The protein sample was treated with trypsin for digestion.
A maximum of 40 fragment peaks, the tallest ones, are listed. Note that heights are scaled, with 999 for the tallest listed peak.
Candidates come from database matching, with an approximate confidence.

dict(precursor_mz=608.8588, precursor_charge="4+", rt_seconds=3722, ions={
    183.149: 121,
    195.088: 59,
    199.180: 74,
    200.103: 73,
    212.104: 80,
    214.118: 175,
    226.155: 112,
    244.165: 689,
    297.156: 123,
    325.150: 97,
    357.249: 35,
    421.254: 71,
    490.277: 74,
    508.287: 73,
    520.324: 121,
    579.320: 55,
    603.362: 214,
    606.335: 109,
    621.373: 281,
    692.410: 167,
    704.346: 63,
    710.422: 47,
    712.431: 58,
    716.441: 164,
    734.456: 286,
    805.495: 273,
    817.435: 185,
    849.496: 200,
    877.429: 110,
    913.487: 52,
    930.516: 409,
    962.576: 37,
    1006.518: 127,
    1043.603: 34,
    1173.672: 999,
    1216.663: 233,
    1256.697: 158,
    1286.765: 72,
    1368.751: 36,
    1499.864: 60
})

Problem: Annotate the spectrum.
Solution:
244.165 → y2 +PK
357.249 → y3 +L
712.431 → y6 +QNL
849.496 → y7 +H
962.576 → y8 +I
1173.672 → y10 +PN
1286.765 → y11 +L
1499.864 → y14 +GGV
421.254 → b4
520.324 → b5 +V
621.373 → b6 +T
734.456 → b7 +I
805.495 → b8 +A
226.155 → y2-H2O
603.362 → b6-H2O
716.441 → b7-H2O
199.180 → a2
195.088 → int GH
200.103 → int AQ
212.104 → int PN
214.118 → int GGV
704.346 → int PNIHQN

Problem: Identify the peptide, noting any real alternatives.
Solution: LLGHVTIAQGGVLPNIHQNLLPK (99%)

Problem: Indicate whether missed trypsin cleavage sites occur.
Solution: No, none.

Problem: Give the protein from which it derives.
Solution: Histone H2A (SMACR_08324, A0A8S8ZQ39), residues 99 to 121.

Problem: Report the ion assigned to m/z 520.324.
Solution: Peak m/z 520.324 -> b5: the first 5 residues (LLGHV), charge 1+.

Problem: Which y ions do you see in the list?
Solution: y2, y3, y6, y7, y8, y10, y11 and y14.